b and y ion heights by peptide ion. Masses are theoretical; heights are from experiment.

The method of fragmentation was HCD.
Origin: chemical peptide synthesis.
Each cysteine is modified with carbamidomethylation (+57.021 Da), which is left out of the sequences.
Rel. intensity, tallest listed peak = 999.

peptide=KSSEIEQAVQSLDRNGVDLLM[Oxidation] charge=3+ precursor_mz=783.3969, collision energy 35
> 166.053 | 999 = y1
> 978.985 | 440 = b18²⁺
> 279.137 | 330 = y2
> 873.431 | 140 = b8
> 545.293 | 90 = b5
> 1035.527 | 80 = b19²⁺
> 674.336 | 70 = b6
> 802.394 | 70 = b7
> 972.500 | 70 = b9
> 432.209 | 50 = b4
> 921.471 | 50 = b17²⁺
> 216.134 | 30 = b2
> 786.405 | 30 = b14²⁺
> 843.426 | 30 = b15²⁺
> 337.671 | 20 = b6²⁺
> 392.221 | 20 = y3
> 401.701 | 20 = b7²⁺
> 437.219 | 20 = b8²⁺
> 871.937 | 20 = b16²⁺
> 1100.558 | 20 = b10
> 1248.625 | 20 = y11
> 303.166 | 10 = b3

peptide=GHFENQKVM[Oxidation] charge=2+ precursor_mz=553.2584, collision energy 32
> 195.088 | 999 = b2
> 911.429 | 340 = y7
> 166.053 | 270 = y1
> 342.156 | 240 = b3
> 265.122 | 190 = y2
> 713.300 | 140 = b6
> 524.748 | 130 = y8²⁺
> 764.361 | 120 = y6
> 393.217 | 110 = y3
> 521.275 | 100 = y4
> 470.735 | 90 = b8²⁺
> 585.242 | 80 = b5
> 635.318 | 80 = y5
> 471.199 | 50 = b4
> 940.464 | 40 = b8

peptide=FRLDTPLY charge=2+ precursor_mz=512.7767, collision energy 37
> 633.336 | 999 = b5
> 532.288 | 500 = b4
> 182.081 | 430 = y1
> 843.472 | 220 = b7
> 304.177 | 40 = b2
> 317.171 | 40 = b5²⁺
> 365.698 | 40 = b6²⁺
> 730.388 | 40 = b6
> 295.165 | 30 = y2
> 392.218 | 20 = y3
> 266.648 | 10 = b4²⁺
> 417.261 | 10 = b3

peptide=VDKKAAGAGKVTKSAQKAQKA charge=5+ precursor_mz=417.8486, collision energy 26
> 480.285 | 999 = y9²⁺
> 491.623 | 419 = y15³⁺
> 545.341 | 322 = y5
> 581.679 | 322 = y18³⁺
> 417.246 | 290 = y4
> 515.302 | 290 = y16³⁺
> 215.103 | 226 = b2
> 448.937 | 193 = y13³⁺
> 514.298 | 193 = b16³⁺
> 672.902 | 193 = y13²⁺
> 644.391 | 161 = y12²⁺
> 472.616 | 129 = y14³⁺
> 218.150 | 97 = y2
> 273.174 | 97 = y5²⁺
> 399.727 | 97 = b9²⁺
> 429.930 | 97 = y12³⁺
> 538.981 | 97 = y17³⁺
> 736.931 | 97 = y15²⁺
> 798.447 | 97 = b9
> 307.187 | 64 = b6²⁺
> 320.526 | 64 = y9³⁺
> 542.330 | 64 = b5
> 563.833 | 64 = b12²⁺
> 708.420 | 64 = y14²⁺
> 772.449 | 64 = y16²⁺
> 346.208 | 32 = y3
> 463.775 | 32 = b10²⁺
> 530.809 | 32 = y10²⁺

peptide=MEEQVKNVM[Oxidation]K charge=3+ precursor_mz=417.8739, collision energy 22
> 560.787 | 999 = y9²⁺
> 496.266 | 320 = y8²⁺
> 261.090 | 70 = b2
> 507.260 | 40 = y4
> 147.113 | 20 = y1
> 431.744 | 20 = y7²⁺
> 635.354 | 20 = y5
> 734.423 | 10 = y6

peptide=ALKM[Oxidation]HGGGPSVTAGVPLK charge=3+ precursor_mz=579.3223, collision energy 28
> 685.424 | 999 = y7
> 357.250 | 869 = y3
> 584.377 | 569 = y6
> 513.340 | 420 = y5
> 776.419 | 380 = y16²⁺
> 690.359 | 350 = b15²⁺
> 526.271 | 320 = b11²⁺
> 147.113 | 260 = y1
> 640.824 | 250 = b14²⁺
> 476.737 | 220 = b10²⁺
> 484.792 | 200 = y10²⁺
> 576.795 | 190 = b12²⁺
> 784.493 | 190 = y8
> 768.382 | 170 = b8
> 185.128 | 140 = b2
> 612.314 | 140 = b13²⁺
> 871.525 | 140 = y9
> 384.695 | 130 = b8²⁺
> 343.216 | 110 = y7²⁺
> 712.372 | 110 = y15²⁺
> 597.318 | 100 = b5
> 570.325 | 80 = y13²⁺
> 1051.535 | 70 = b11
> 260.197 | 60 = y2
> 433.221 | 60 = b9²⁺
> 795.427 | 60 = b17²⁺
> 299.163 | 50 = b5²⁺
> 638.854 | 50 = y14²⁺
> 738.885 | 50 = b16²⁺
> 952.467 | 50 = b10
> 1139.642 | 50 = y13
> 327.673 | 40 = b6²⁺
> 456.318 | 20 = y4
> 711.361 | 20 = b7
> 832.961 | 20 = y17²⁺
> 968.578 | 20 = y10
> 1025.599 | 20 = y11
> 1082.620 | 20 = y12
> 1379.710 | 10 = b15

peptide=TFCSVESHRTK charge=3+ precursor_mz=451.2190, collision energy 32
> 552.267 | 999 = y9²⁺
> 757.395 | 420 = y6
> 628.353 | 340 = y5
> 472.251 | 310 = y8²⁺
> 625.801 | 250 = y10²⁺
> 856.464 | 180 = y7
> 943.496 | 160 = y8
> 541.320 | 140 = y4
> 249.123 | 120 = b2
> 404.262 | 100 = y3
> 428.735 | 100 = y7²⁺
> 314.680 | 60 = y5²⁺
> 379.201 | 60 = y6²⁺
> 248.160 | 40 = y2
> 147.113 | 30 = y1
> 271.164 | 20 = y4²⁺